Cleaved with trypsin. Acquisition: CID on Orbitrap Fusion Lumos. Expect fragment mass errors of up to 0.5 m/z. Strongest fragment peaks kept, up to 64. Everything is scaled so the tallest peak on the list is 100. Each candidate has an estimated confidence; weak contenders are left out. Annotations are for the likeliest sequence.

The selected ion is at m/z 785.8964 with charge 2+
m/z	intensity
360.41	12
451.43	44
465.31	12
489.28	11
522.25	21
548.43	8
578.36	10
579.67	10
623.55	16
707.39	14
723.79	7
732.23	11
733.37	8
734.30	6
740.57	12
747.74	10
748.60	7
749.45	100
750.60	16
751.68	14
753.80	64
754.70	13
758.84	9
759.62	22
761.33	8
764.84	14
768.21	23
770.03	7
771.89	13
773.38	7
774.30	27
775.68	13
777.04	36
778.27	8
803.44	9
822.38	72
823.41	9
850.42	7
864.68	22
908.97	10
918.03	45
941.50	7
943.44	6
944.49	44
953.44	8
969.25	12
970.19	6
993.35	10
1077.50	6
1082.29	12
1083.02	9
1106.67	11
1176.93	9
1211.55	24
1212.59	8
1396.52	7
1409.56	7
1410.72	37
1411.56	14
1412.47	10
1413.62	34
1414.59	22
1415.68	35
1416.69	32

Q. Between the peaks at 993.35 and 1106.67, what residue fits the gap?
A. The step is 113.32; leucine or isoleucine (L/I) has residue mass 113.08 and matches it.

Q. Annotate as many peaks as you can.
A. 489.28: y(4)+, 749.45: y(6)+ +FI, 993.35: y(8)+ +ED, 1106.67: y(9)+ +L, 465.31: b(1)+ +(+304.21)-C(+57.02), 578.36: b(2)+ +L, 707.39: b(3)+ +E, 822.38: b(4)+ +D, 1211.55: b(7)+ +FIE, 941.50: a(5)+, 777.04: precursor-H2O++, 750.60: y(6)+ isotope, 823.41: b(4)+ isotope, 1212.59: b(7)+ isotope

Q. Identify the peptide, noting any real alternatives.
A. (+304.21)-C(+57.02)LEDFIENAR
Confidence: firm

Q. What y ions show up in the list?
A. y4, y6, y8 and y9.

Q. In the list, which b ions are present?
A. b1, b2, b3, b4 and b7.

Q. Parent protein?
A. Eukaryotic translation initiation factor 3 subunit E (EIF3E, P60228), residues 328 to 337.